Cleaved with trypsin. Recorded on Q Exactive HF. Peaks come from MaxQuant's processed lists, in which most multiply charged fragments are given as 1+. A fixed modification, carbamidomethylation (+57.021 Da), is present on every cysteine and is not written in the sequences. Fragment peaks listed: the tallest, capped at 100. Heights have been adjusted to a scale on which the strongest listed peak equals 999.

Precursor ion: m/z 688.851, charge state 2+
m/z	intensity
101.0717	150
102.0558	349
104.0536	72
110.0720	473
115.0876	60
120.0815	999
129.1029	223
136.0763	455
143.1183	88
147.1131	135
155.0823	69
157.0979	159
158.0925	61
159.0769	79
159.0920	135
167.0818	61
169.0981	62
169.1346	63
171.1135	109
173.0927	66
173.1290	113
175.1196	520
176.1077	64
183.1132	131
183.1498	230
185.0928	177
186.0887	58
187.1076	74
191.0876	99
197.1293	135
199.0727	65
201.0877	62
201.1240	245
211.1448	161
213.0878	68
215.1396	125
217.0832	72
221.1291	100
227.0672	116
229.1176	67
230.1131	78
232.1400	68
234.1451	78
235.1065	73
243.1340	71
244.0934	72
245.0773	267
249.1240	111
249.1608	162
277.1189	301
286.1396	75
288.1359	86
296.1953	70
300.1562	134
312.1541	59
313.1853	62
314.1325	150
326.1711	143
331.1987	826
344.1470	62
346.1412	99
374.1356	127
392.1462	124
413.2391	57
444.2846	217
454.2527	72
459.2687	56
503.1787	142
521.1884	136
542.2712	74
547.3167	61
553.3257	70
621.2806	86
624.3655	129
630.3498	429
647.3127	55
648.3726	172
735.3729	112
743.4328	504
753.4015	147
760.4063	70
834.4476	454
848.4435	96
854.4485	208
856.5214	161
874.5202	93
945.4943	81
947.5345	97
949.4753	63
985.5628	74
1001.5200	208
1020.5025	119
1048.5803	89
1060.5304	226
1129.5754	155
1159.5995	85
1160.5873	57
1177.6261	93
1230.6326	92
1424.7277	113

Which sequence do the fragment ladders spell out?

The 2+ precursor at m/z 688.851 corresponds to a neutral mass of 1375.687 Da.

y-ion ladder, read starting at the C-terminus, from H2O plus a proton (19.018):
y1 147.1131: +128.0953 = K
y2 234.1451: +87.0320 = S
y3 331.1987: +97.0536 = P
y4 444.2846: +113.0859 = L/I
y ion 630.3498: +186.0652 = a gap consistent with W, or A + D, or E + G
y ion 743.4328: +113.0830 = L/I
y ion 856.5214: +113.0886 = L/I
y ion 985.5628: +129.0414 = E
Whole peptide (MH+) minus the last y ion: 391.13 = a stretch that the mass alone does not identify

Here is the b series, read from the N-terminus and starting from a proton (1.007):
b2 245.0773: +244.0700 = a gap consistent with D + E, or M(+15.99) + P
b3 392.1462: +147.0689 = F
b4 521.1884: +129.0422 = E

Reading, N- to C-terminus: [244.0700 Da]FELL[186.0652 Da]LPSK (unresolved stretches are given as masses). Leu and Ile weigh the same, so both are written L.

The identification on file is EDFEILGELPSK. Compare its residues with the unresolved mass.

- ED: calculated 244.070, observed 244.0700
- GE: calculated 186.064, observed 186.0652
Peptide mass: 1375.687 Da (calculated).

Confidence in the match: 99%
Ion assignments: 147.1131 = y1; 234.1451 = y2; 331.1987 = y3; 444.2846 = y4; 630.3498 = y6; 743.4328 = y7; 856.5214 = y8; 985.5628 = y9; 245.0773 = b2; 392.1462 = b3; 521.1884 = b4; 129.1029 = y1-H2O; 313.1853 = y3-H2O; 1230.6326 = y11-NH3; 227.0672 = b2-H2O; 374.1356 = b3-H2O; 503.1787 = b4-H2O; 102.0558 = a1; 217.0832 = a2; 300.1562 = internal LGE; 413.2391 = internal EILG; 120.0815 = immonium F